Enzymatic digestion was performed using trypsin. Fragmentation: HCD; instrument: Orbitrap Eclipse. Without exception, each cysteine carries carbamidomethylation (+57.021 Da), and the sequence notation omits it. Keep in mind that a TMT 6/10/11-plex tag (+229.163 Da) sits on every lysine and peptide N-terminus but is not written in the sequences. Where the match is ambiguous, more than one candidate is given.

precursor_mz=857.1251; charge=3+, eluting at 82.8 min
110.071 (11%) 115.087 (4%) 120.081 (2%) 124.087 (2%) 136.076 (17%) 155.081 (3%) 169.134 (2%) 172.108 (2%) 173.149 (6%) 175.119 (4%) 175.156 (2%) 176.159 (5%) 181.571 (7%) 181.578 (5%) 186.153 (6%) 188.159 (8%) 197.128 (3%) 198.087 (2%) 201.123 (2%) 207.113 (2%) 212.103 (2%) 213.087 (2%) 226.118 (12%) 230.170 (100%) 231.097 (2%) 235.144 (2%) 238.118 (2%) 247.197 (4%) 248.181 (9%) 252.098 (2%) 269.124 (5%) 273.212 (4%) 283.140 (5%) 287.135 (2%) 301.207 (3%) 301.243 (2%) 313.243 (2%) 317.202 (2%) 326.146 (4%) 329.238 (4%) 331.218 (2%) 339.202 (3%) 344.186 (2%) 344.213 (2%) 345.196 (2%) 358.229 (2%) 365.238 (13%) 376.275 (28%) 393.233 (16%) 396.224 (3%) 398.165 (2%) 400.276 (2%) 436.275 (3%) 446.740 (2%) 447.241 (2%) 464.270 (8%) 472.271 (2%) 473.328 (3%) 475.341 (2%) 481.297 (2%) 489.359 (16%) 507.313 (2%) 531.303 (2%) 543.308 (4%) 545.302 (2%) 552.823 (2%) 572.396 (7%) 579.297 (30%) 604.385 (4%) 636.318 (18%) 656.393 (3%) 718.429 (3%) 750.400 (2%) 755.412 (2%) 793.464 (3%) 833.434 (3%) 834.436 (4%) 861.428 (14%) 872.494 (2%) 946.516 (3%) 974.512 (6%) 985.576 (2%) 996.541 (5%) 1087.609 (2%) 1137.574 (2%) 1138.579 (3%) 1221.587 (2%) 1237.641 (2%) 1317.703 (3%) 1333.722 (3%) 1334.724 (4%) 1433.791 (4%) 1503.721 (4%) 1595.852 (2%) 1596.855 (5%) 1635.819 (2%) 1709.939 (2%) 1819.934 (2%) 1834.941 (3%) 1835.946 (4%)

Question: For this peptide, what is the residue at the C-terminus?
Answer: That is lysine (K).

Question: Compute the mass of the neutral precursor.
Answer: A neutral mass of 2568.353 Da follows from (m/z − 1.00728) × 3.

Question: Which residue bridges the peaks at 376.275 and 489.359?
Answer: Delta = 113.084; match: leucine or isoleucine (L/I) (residue mass 113.084).

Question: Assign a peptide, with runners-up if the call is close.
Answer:
* YADGPQLYVTEQTRNDIK [99%]

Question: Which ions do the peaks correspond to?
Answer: 230.17 = whole tag, 579.30 = b3, 376.28 = y1, 636.32 = b4, 136.08 = immonium Y, 393.23 = b1, 489.36 = y2, 861.43 = b6, 365.24 = a1, 464.27 = b2, 974.51 = b7, 283.14 = int. GPQ, 1334.72 = y9 M+1, 834.44 = a6 M+1, 604.39 = y3, 833.43 = a6, 946.52 = a7, 718.43 = y4, 339.20 = int. PQL, 1333.72 = y9, 436.28 = a2, 396.22 = int. GPQL, 1137.57 = b8, 398.17 = int. DGPQ, 1595.85 = y11

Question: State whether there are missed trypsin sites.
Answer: Missed after R14; count 1.

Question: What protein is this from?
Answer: Engulfment and cell motility protein 2 (Elmo2, Q8BHL5), residues 53 to 70.

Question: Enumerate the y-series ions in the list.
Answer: y1, y2, y3, y4, y9 and y11.